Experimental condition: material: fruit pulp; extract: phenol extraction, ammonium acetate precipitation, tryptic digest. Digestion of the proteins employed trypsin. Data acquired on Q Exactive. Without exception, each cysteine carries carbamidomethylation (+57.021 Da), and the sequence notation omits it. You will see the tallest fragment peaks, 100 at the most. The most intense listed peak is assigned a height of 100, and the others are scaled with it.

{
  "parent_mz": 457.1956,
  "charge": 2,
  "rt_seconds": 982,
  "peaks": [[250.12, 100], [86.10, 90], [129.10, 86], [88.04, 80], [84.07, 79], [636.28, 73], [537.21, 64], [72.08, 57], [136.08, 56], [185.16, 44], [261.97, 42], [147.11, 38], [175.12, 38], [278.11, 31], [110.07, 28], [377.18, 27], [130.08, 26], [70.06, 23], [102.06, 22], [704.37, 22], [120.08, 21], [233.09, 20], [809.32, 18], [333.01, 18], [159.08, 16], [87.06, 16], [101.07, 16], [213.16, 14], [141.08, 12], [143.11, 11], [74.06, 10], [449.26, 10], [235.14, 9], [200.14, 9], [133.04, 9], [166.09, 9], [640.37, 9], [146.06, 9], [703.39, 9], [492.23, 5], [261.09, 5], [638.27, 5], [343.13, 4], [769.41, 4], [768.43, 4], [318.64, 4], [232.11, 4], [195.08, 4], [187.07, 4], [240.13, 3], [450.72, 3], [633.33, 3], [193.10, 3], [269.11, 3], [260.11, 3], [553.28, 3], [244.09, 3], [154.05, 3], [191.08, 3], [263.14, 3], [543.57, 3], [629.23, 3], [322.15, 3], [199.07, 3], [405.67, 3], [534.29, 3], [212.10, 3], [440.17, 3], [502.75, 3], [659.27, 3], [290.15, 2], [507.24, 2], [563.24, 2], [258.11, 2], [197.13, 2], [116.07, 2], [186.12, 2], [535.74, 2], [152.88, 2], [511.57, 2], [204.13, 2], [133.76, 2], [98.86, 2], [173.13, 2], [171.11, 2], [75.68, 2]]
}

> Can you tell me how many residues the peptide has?
7 residues long.

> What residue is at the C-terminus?
Arginine, R.

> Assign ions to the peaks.
  175.12 y1
  290.15 y2
  269.11 y4++
  636.28 y5
  318.64 y5++
  278.11 b2
  377.18 b3
  537.21 b4
  260.11 b2-H2O
  261.09 b2-NH3
  87.06 a1
  250.12 a2
  72.08 immonium V
  88.04 immonium D
  133.04 immonium C(cam)
  136.08 immonium Y

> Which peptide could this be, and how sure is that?
NYVCSDR, good, 95%

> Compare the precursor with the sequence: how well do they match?
m/z calculated: 457.1953. Resulting error: +0.7 ppm.

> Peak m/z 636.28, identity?
Peak at m/z 636.28, assigned y5: the last 5 residues (VCSDR), charge 1+.